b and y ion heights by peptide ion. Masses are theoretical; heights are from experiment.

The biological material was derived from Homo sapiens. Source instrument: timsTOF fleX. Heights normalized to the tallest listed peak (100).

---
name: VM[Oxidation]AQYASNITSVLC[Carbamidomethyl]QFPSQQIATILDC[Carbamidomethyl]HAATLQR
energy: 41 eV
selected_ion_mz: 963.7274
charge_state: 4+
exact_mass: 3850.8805
ms2:
  - mz: 855.9514
    intensity: 34
    ann: "y15++"
  - mz: 956.4731
    intensity: 10
    ann: "y8"
  - mz: 963.4967
    intensity: 46
    ann: "y17++"
  - mz: 994.4662
    intensity: 19
    ann: "b9"
  - mz: 1012.0231
    intensity: 100
    ann: "y18++"
  - mz: 1071.5000
    intensity: 25
    ann: "y9"
  - mz: 1085.5574
    intensity: 22
    ann: "y19++"
  - mz: 1095.5139
    intensity: 13
    ann: "b10"
  - mz: 1149.5865
    intensity: 65
    ann: "y20++"
  - mz: 1229.6019
    intensity: 50
    ann: "y21++"

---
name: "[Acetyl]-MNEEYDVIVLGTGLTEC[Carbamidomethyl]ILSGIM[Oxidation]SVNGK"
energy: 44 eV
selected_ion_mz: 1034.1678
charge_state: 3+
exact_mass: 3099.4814
ms2:
  - mz: 821.4186
    intensity: 16
    ann: "y8"
  - mz: 908.4506
    intensity: 34
    ann: "y9"
  - mz: 923.3452
    intensity: 77
    ann: "b7"
  - mz: 926.9608
    intensity: 76
    ann: "y18++"
  - mz: 983.5028
    intensity: 34
    ann: "y19++"
  - mz: 1036.4292
    intensity: 43
    ann: "b8"
  - mz: 1089.5791
    intensity: 79
    ann: "y21++"
  - mz: 1134.6188
    intensity: 90
    ann: "y11"
  - mz: 1135.4976
    intensity: 100
    ann: "b9"

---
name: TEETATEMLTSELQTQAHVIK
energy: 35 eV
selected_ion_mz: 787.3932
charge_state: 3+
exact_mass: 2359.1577
ms2:
  - mz: 914.9773
    intensity: 60
    ann: "y16++"
  - mz: 924.5261
    intensity: 69
    ann: "y8"
  - mz: 950.4958
    intensity: 68
    ann: "y17++"
  - mz: 1001.0197
    intensity: 64
    ann: "y18++"
  - mz: 1037.6102
    intensity: 39
    ann: "y9"
  - mz: 1065.5410
    intensity: 100
    ann: "y19++"

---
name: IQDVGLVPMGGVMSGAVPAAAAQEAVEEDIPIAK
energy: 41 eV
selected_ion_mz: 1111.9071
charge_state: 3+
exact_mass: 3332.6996
ms2:
  - mz: 861.9491
    intensity: 62
    ann: "y17++"
  - mz: 911.4833
    intensity: 22
    ann: "y18++"
  - mz: 914.4829
    intensity: 10
    ann: "y8"
  - mz: 953.5125
    intensity: 74
    ann: "b9"
  - mz: 1010.5339
    intensity: 40
    ann: "b10"
  - mz: 1013.5513
    intensity: 44
    ann: "y9"
  - mz: 1067.5554
    intensity: 22
    ann: "b11"
  - mz: 1084.5885
    intensity: 11
    ann: "y10"
  - mz: 1166.6238
    intensity: 12
    ann: "b12"
  - mz: 1213.6311
    intensity: 21
    ann: "y11"
  - mz: 1305.1511
    intensity: 100
    ann: "y27++"

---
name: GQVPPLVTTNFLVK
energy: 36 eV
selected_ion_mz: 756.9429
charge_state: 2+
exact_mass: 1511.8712
ms2:
  - mz: 822.4720
    intensity: 100
    ann: "y7"
  - mz: 921.5404
    intensity: 46
    ann: "y8"
  - mz: 1034.6245
    intensity: 37
    ann: "y9"
  - mz: 1131.6772
    intensity: 48
    ann: "y10"
  - mz: 1228.7300
    intensity: 35
    ann: "y11"

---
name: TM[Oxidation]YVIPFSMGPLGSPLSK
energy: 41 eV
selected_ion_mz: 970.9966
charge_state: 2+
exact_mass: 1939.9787
ms2:
  - mz: 444.2816
    intensity: 36
    ann: "y4"
  - mz: 855.4935
    intensity: 100
    ann: "y9"
  - mz: 868.4274
    intensity: 57
    ann: "b7"
  - mz: 986.5339
    intensity: 56
    ann: "y10"
  - mz: 1086.4999
    intensity: 14
    ann: "b9"
  - mz: 1317.6871
    intensity: 50
    ann: "y13"

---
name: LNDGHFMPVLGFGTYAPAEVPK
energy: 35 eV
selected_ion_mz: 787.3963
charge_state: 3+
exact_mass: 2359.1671
ms2:
  - mz: 408.1789
    intensity: 7
    ann: "b7++"
  - mz: 562.7815
    intensity: 4
    ann: "b10++"
  - mz: 684.3100
    intensity: 1
    ann: "b6"
  - mz: 773.4192
    intensity: 1
    ann: "y15++"
  - mz: 825.3927
    intensity: 4
    ann: "b15++"
  - mz: 860.9113
    intensity: 10
    ann: "b16++"
  - mz: 874.4669
    intensity: 100
    ann: "y8"
  - mz: 909.4376
    intensity: 5
    ann: "b17++"
  - mz: 912.4033
    intensity: 2
    ann: "b8"
  - mz: 912.4737
    intensity: 4
    ann: "y17++"
  - mz: 944.9562
    intensity: 5
    ann: "b18++"
  - mz: 975.5146
    intensity: 52
    ann: "y9"
  - mz: 981.0031
    intensity: 3
    ann: "y18++"
  - mz: 1009.4775
    intensity: 4
    ann: "b19++"
  - mz: 1009.5139
    intensity: 16
    ann: "y19++"
  - mz: 1011.4717
    intensity: 67
    ann: "b9"
  - mz: 1032.5360
    intensity: 99
    ann: "y10"
  - mz: 1059.0117
    intensity: 9
    ann: "b20++"
  - mz: 1067.0273
    intensity: 7
    ann: "y20++"
  - mz: 1107.5381
    intensity: 5
    ann: "b21++"
  - mz: 1124.5558
    intensity: 11
    ann: "b10"
  - mz: 1179.6045
    intensity: 4
    ann: "y11"
  - mz: 1181.5771
    intensity: 13
    ann: "b11"
  - mz: 1328.6456
    intensity: 4
    ann: "b12"
  - mz: 1349.7100
    intensity: 3
    ann: "y13"

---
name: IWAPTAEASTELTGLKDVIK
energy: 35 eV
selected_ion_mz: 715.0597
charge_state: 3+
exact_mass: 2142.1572
ms2:
  - mz: 569.3082
    intensity: 56
    ann: "b5"
  - mz: 838.4593
    intensity: 77
    ann: "y16++"
  - mz: 873.5404
    intensity: 48
    ann: "y8"
  - mz: 886.9857
    intensity: 18
    ann: "y17++"
  - mz: 922.5042
    intensity: 100
    ann: "y18++"
  - mz: 986.6245
    intensity: 39
    ann: "y9"
  - mz: 1015.5439
    intensity: 82
    ann: "y19++"
  - mz: 1028.5048
    intensity: 19
    ann: "b10"
  - mz: 1115.6670
    intensity: 71
    ann: "y10"

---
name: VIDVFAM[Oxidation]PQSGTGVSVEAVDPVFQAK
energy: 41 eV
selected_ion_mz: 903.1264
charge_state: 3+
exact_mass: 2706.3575
ms2:
  - mz: 645.3405
    intensity: 22
    ann: "y12++"
  - mz: 802.4199
    intensity: 24
    ann: "y16++"
  - mz: 804.4250
    intensity: 9
    ann: "y7"
  - mz: 845.9360
    intensity: 41
    ann: "y17++"
  - mz: 903.4935
    intensity: 100
    ann: "y8"
  - mz: 909.9653
    intensity: 43
    ann: "y18++"
  - mz: 958.4916
    intensity: 66
    ann: "y19++"
  - mz: 974.5306
    intensity: 67
    ann: "y9"
  - mz: 1017.5074
    intensity: 47
    ann: "b9"
  - mz: 1032.0093
    intensity: 47
    ann: "y20++"
  - mz: 1103.5731
    intensity: 26
    ann: "y10"
  - mz: 1104.5394
    intensity: 22
    ann: "b10"
  - mz: 1202.6416
    intensity: 22
    ann: "y11"